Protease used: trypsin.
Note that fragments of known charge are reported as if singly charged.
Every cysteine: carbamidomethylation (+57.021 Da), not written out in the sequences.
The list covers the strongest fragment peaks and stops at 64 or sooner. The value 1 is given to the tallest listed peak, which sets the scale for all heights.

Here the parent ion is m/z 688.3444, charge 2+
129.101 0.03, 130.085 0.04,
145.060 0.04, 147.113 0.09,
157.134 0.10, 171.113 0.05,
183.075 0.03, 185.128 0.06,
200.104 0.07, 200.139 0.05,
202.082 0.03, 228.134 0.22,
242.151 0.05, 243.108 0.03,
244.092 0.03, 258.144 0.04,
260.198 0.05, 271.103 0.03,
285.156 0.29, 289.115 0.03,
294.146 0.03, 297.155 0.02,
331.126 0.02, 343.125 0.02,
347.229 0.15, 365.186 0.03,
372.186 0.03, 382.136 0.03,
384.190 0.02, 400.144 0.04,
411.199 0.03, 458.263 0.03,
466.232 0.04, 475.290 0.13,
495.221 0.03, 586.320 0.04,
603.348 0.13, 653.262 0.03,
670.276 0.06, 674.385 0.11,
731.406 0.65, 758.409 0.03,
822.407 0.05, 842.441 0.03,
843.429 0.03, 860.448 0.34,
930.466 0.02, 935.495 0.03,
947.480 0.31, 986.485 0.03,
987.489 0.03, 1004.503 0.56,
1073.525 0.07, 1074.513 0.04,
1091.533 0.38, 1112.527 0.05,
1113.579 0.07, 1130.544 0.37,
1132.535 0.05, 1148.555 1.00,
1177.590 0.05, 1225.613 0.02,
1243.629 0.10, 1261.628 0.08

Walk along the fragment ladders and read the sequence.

Precursor (2+) at m/z 688.3444: neutral mass 1374.674 Da.

Start at 19.018 (water plus a proton) and follow the y series from the C-terminus:
y1 147.113: +128.095 = K
y2 260.198: +113.085 = L/I
y3 347.229: +87.031 = S
y4 475.290: +128.061 = Q
y5 603.348: +128.058 = Q
y6 674.385: +71.037 = A
y7 731.406: +57.021 = G
y8 860.448: +129.042 = E
y9 947.480: +87.032 = S
y10 1004.503: +57.023 = G
y11 1091.533: +87.030 = S
y12 1148.555: +57.022 = G
y13 1261.628: +113.073 = L/I
MH+ exceeds the last y ion by 114.05, corresponding to a gap consistent with N, or G + G

b series, read from the N-terminus, starting from a proton (1.007):
b2 228.134: +227.127 = a gap consistent with A + R, or L/I + N, or Q + V
b3 285.156: +57.022 = G
b4 372.186: +87.030 = S

So far the sequence reads {114.05}LGSGSEGAQQSLK, with masses in place of the unread parts. Any L could be I.

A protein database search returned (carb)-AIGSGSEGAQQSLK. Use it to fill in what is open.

Gap 114.05 -> (carb)-A (114.043)
Total: 1374.674 Da calculated, 1374.674 Da from the precursor.

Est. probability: 85%
Annotation:
  1148.555 y12
  731.406 y7
  1004.503 y10
  1091.533 y11
  1130.544 y12-H2O
  860.448 y8
  947.480 y9
  285.156 b3
  228.134 b2
  347.229 y3
  603.348 y5
  475.290 y4
  674.385 y6
  1243.629 y13-H2O
  147.113 y1
  1261.628 y13
  1073.525 y11-H2O
  200.104 int(AQ)
  260.198 y2
  200.139 a2
  171.113 int(IG)
  586.320 y5-NH3
  145.060 int(GS)
  1074.513 y11-NH3
  130.085 y1-NH3
  258.144 int(IGS)
  842.441 y8-H2O
  411.199 b5-H2O
  458.263 y4-NH3
  987.489 y10-H2O isotope
  202.082 int(GSG)
  289.115 int(GSGS)
  372.186 b4
  986.485 y10-H2O
  843.429 y8-NH3
  129.101 y1-H2O
  331.126 int(GSEG)